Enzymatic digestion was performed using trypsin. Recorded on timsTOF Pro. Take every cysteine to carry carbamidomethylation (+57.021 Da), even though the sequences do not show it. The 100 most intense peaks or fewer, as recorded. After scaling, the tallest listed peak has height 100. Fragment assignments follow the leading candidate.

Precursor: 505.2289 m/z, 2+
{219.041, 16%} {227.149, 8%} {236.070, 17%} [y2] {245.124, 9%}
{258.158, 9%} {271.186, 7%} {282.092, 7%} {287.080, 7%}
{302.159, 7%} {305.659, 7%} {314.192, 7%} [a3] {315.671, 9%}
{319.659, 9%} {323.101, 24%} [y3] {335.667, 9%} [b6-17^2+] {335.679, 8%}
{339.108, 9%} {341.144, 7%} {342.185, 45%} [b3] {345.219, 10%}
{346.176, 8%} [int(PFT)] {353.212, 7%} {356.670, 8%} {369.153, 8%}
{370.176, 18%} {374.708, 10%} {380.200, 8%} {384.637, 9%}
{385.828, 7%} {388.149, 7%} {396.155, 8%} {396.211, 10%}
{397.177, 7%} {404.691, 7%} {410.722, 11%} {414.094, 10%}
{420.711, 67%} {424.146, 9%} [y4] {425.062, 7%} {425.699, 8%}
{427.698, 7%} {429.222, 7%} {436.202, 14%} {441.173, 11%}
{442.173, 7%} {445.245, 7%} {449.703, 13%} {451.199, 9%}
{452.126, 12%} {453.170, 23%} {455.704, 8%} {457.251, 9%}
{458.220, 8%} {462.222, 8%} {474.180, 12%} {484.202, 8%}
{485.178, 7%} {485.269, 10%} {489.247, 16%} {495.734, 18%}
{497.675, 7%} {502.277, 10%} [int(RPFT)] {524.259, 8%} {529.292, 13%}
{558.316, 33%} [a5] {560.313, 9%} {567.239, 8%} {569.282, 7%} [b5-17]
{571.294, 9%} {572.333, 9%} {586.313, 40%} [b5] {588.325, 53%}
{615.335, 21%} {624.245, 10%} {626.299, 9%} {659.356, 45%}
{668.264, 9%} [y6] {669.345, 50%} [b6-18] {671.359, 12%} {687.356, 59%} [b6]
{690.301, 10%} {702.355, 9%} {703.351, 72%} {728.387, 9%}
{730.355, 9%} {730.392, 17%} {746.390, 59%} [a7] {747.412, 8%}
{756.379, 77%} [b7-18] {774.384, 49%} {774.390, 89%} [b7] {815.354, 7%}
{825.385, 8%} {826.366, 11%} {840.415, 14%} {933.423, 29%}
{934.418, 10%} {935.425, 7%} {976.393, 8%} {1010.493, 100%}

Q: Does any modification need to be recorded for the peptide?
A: No reportable modification.

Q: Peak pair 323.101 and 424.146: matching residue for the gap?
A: For a gap of 101.045, the match is threonine (T), with residue mass 101.048.

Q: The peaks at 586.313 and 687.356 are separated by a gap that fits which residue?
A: Spacing 101.043 -> threonine (T), residue mass 101.048.

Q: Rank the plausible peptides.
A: GQRPFTSCG
Probability: 95%

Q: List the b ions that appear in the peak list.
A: b3, b5, b6 and b7.

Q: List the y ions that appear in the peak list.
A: y2, y3, y4 and y6.

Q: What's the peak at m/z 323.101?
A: At m/z 323.101: y3, corresponding to the last 3 residues (SCG), charge 1+.